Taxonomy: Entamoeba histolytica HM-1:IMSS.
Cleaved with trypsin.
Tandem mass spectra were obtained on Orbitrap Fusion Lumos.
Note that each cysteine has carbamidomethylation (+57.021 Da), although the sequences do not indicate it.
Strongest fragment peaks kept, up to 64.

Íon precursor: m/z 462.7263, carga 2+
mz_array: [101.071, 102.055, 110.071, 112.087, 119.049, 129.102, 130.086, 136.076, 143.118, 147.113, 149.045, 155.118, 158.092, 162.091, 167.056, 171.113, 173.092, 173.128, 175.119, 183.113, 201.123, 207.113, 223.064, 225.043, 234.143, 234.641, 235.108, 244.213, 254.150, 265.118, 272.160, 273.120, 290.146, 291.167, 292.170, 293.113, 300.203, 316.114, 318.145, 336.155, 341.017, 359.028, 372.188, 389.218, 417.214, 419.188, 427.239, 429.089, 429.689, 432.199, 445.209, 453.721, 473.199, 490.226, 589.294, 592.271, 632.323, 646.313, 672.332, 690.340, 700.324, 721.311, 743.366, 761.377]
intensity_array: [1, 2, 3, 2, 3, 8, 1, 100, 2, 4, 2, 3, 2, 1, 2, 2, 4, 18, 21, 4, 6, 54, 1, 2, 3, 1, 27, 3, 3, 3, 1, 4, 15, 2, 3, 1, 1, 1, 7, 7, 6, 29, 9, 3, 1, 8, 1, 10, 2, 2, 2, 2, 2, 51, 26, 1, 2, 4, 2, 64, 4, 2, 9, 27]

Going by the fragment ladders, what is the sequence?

Precursor at m/z 462.7263 and 2+, hence neutral mass 923.438 Da.

The y-ion series, read from the C-terminus, with a start of 19.018 (water plus a proton):
y1 175.119: +156.101 = R
y2 290.146: +115.027 = D
y3 419.188: +129.042 = E
y4 490.226: +71.038 = A
y5 589.294: +99.068 = V
y6 690.340: +101.046 = T
y7 761.377: +71.037 = A
The last y ion falls 163.07 short of MH+, which corresponds to Y

b-ion series, N-terminus onward, starting at 1.007 (a proton):
b2 235.108: +234.101 = perhaps A + Y, or F + S, or H + P (order unknown)
b3 336.155: +101.047 = T

YATVAEDR, calculated mass 923.435 Da, is the peptide that was matched.

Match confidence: 0.99
Explained peaks: immonium E at 102.055; immonium R-17 at 112.087; immonium Y at 136.076; VA-28 internal at 143.118; y1-17 at 158.092; VA internal at 171.113; AT internal at 173.092; TV-28 internal at 173.128; y1 at 175.119; TV-18 internal at 183.113; TV internal at 201.123; a2 at 207.113; b2 at 235.108; ATV-18 internal at 254.150; ATV internal at 272.160; y2-17 at 273.120; y2 at 290.146; AED internal at 316.114; b3-18 at 318.145; b3 at 336.155; y7-18^2+ at 372.188; b4-18 at 417.214; y3 at 419.188; p-18^2+ at 453.721; y4-17 at 473.199; y4 at 490.226; y5 at 589.294; y6-18 at 672.332; y6 at 690.340; y7-18 at 743.366; y7 at 761.377